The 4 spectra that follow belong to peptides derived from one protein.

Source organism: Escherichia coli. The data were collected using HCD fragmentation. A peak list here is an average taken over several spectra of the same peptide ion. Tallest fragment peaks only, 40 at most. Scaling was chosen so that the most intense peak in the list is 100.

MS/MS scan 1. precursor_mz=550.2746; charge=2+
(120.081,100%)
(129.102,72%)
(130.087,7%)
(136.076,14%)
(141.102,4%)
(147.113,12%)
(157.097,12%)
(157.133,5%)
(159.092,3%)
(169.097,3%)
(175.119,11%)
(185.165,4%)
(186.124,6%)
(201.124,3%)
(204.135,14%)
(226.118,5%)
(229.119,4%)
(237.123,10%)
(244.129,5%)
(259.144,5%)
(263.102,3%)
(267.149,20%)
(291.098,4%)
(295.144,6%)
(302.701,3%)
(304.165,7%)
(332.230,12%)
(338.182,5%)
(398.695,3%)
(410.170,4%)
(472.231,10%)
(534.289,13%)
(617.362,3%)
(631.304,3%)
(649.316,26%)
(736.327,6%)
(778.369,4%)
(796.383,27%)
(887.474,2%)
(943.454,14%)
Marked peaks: {"y1": 147.11, "y2": 204.14, "y3": 332.23, "y5": 534.29, "y6": 649.32, "y7": 796.38, "y7^2": 398.70, "y8": 943.45, "y8^2": 472.23, "b2": 157.10, "b3": 304.17, "y1-NH3": 130.09, "y2-H2O": 186.12, "y6-H2O": 631.30, "y7-H2O": 778.37, "a2": 129.10, "internal-DK": 244.13, "internal-FD": 263.10, "internal-FF-CO": 267.15, "internal-FF": 295.14, "internal-FFD": 410.17, "imm F": 120.08}
Peptide: GVFFDSDKGK
Match probability: 0.99
Could also be: none found

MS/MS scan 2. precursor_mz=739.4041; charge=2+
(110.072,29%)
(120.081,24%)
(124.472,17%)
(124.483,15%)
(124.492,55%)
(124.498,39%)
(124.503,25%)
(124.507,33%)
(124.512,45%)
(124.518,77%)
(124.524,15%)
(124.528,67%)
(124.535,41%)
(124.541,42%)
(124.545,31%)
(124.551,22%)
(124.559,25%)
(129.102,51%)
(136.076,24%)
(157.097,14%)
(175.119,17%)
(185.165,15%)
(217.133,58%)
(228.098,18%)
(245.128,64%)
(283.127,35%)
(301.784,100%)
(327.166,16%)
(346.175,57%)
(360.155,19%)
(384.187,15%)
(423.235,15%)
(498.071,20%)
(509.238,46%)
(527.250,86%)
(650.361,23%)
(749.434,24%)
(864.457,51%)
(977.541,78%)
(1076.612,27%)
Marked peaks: {"y1": 175.12, "y3": 423.24, "y5": 650.36, "y6": 749.43, "y7": 864.46, "y8": 977.54, "y9": 1076.61, "b2": 157.10, "b5-H2O": 384.19, "a2": 129.10, "imm F": 120.08}
Peptide: GVSGTVIDVQVFTR
Match probability: 0.99
Could also be: none found

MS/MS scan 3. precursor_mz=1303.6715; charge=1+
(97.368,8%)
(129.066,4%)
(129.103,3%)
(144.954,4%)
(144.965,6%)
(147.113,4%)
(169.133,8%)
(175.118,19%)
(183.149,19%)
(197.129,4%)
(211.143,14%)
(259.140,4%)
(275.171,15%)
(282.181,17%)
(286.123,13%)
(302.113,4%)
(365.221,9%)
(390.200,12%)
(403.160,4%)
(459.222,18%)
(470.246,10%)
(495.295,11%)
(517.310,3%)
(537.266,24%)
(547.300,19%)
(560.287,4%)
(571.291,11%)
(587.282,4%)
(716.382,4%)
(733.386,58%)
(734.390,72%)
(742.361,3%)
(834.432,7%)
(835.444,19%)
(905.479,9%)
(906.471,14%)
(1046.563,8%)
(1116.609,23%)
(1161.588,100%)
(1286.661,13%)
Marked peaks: {"y1": 147.11, "y3": 275.17, "y4": 390.20, "y5": 537.27, "y7": 733.39, "y8": 834.43, "y9": 905.48, "b3": 286.12, "b5": 470.25, "b6": 571.29, "y1-H2O": 129.10, "p-NH3": 1286.66, "internal-PIA": 282.18, "internal-PVFD": 459.22, "internal-PVFDGA": 587.28}
Peptide: GMPIATPVFDGAK
Match probability: 0.99
Could also be: none found

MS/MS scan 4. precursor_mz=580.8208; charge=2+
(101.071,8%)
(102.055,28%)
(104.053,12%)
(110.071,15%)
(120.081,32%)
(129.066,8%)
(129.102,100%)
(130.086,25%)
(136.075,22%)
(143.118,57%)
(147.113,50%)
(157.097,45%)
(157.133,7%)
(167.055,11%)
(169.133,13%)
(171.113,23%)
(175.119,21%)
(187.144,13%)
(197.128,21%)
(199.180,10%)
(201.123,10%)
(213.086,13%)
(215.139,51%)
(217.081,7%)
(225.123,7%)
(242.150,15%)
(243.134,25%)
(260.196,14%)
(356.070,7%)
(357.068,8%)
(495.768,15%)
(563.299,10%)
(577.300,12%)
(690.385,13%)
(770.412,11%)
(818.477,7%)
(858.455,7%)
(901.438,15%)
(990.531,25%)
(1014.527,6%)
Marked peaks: {"y1": 147.11, "y2": 260.20, "y5": 577.30, "y6": 690.39, "y7": 818.48, "y9": 990.53, "y9^2": 495.77, "b2": 171.11, "b9": 901.44, "b10": 1014.53, "y1-H2O": 129.10, "y1-NH3": 130.09, "a2": 143.12, "imm M": 104.05}
Peptide: GIGDKIN[+0.9840]AMLK
Match probability: 0.99
Could also be: none found

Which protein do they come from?
DNA-directed RNA polymerase subunit beta (rpoB, P0A8V2).

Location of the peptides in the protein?
GVFFDSDKGK (154-163), GVSGTVIDVQVFTR (923-936), GIGDKINAMLK (1123-1133), GMPIATPVFDGAK (1179-1191).

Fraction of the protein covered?
48 of 1342 residues covered (4%).